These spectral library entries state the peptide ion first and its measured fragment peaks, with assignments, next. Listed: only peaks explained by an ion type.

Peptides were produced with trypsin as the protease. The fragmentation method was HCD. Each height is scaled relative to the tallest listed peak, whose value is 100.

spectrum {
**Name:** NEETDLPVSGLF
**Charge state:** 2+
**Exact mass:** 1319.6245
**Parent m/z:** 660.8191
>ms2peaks
> 102.055 | 9 immonium E
> 120.081 | 100 immonium F
> 166.087 | 32 y1+
> 244.091 | 13 b2+
> 258.146 | 9 int. SGL
> 279.169 | 9 y2+
> 284.161 | 8 int. PVS
> 336.190 | 7 y3+
> 589.207 | 10 b5+
> 619.342 | 7 y6+
> 685.269 | 7 b6-NH3+
> 702.290 | 30 b6+
> 1042.461 | 8 b10+
}
ID confidence: firm, 99%